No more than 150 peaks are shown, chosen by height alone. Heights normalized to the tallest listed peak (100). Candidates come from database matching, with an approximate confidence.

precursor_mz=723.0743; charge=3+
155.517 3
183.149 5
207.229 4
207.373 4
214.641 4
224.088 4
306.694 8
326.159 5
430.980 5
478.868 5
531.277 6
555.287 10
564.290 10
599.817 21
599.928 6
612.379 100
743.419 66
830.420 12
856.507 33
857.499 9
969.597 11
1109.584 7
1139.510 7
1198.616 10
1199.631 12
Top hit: FVHFIDAPSLALIMPIVQR
Estimated confidence: 90%
Modified residues: none
Chemical formula: C103H163N25O24S
Theoretical neutral mass: 2166.2024 Da
Error: -0.6 ppm
Bond coverage: 7 of 18
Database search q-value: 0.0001
Protein: Stalled ribosome sensor GCN1 (GCN1, Q92616)
Protein positions: 1604-1622
Order not shown by the fragments: F1-F4, I5-A7, P8-L10, P15-R19
Marked peaks: 306.694 is y(5)++ | 531.277 is b(4) | 555.287 is b(10)-H2O++ | 564.290 is b(10)++ | 599.817 is b(11)++ | 612.379 is y(5) | 743.419 is y(6) | 830.420 is b(7) | 856.507 is y(7) | 969.597 is y(8) | 1109.584 is b(10)-H2O | 1198.616 is b(11)

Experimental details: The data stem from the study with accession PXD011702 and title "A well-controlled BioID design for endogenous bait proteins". Sample species: Homo sapiens. HCT116 cells, doxorubicin 1 µM and biotin 50 µM for 24 h, RIPA lysis, streptavidin bead enrichment of biotinylated proteins, on-bead trypsin digestion, label-free LC-MS/MS on Q Exactive (HCD). Proteins were subjected to digestion with trypsin. The instrument in this experiment was Q Exactive. Multiply charged fragments may be listed at their singly charged m/z, since the data were charge-deconvoluted.